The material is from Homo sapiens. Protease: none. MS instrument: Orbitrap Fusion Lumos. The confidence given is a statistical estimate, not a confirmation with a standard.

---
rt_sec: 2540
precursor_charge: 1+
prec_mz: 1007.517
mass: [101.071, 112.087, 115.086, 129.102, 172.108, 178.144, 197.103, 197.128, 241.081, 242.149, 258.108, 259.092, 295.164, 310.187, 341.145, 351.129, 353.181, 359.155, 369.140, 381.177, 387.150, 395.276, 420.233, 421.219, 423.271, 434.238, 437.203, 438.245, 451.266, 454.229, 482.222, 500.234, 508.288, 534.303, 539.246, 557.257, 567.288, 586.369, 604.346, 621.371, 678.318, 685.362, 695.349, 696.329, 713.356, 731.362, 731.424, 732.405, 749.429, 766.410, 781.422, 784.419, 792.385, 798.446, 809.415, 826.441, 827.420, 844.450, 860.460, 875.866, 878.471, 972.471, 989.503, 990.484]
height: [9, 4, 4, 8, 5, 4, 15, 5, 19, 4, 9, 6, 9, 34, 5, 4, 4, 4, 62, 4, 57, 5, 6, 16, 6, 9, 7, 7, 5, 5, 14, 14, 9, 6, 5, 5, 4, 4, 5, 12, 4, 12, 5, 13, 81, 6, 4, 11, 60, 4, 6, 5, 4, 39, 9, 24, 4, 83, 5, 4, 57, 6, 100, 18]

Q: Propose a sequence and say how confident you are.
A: EEQLGRLY (prob. 99%)

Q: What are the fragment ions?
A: Q immonium 101.071, R-NH3 immonium 112.087, int(QL) 242.149, int(EQ) 258.108, b2 259.092, y2 295.164, a3 359.155, b3 387.150, y3 451.266, b4-H2O 482.222, b4 500.234, y4 508.288, b5-H2O 539.246, b5 557.257, y5-NH3 604.346, y5 621.371, a6 685.362, b6-H2O 695.349, b6-NH3 696.329, b6 713.356, y6-NH3 732.405, y6 749.429, a7 798.446, b7-NH3 809.415, b7 826.441, y7-H2O 860.460, y7 878.471, p-H2O 989.503, p-NH3 990.484

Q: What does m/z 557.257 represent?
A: The ion b5 accounts for m/z 557.257: the first 5 residues (EEQLG), charge 1+.

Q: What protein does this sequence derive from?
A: Spermine synthase (SMS, P52788), residues 329 to 336.

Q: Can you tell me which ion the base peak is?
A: The m/z 989.503 peak is p-H2O, meaning the whole peptide after loss of water.